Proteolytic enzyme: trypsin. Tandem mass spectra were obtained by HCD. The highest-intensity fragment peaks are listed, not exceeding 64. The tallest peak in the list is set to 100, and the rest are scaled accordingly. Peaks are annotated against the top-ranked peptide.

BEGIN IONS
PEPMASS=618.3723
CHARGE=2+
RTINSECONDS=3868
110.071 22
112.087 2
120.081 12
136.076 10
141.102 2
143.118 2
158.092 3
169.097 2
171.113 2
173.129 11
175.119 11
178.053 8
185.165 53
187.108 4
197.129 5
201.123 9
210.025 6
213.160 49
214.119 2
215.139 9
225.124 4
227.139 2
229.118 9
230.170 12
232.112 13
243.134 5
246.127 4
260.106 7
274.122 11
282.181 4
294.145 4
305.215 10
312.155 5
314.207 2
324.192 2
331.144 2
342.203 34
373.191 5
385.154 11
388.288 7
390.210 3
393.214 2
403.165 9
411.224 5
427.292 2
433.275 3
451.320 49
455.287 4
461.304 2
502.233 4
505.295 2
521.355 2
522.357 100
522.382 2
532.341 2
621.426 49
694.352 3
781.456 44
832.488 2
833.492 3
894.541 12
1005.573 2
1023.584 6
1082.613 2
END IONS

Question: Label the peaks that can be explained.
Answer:
y1 451.320
y2 522.357
y3 621.426
y4 781.456
y5 894.541
y6 1023.584
b2 213.160
b3 342.203
b4 455.287
y6-18 1005.573
b3-18 324.192
a2 185.165
a3 314.207
a4 427.292
int VA-28 143.118
int VA 171.113
int VE-28 201.123
int EL-28 215.139
int EL-18 225.124
int VE 229.118
int C[+57.0215]V-28 232.112
int EL 243.134
int LC[+57.0215]-28 246.127
int C[+57.0215]V 260.106
int LC[+57.0215] 274.122
int C[+57.0215]VA 331.144
int LC[+57.0215]V 373.191
int ELC[+57.0215]-18 385.154
int ELC[+57.0215] 403.165
int VELC[+57.0215] 502.233
whole tag 305.215

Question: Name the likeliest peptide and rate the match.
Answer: LVELC[+57.0215]VAK[+304.2071]
Confidence: very strong, 99%

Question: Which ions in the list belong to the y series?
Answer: y1, y2, y3, y4, y5 and y6.

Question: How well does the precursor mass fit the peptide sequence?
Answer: theoretical_mz=618.3713; error=+1.7 ppm.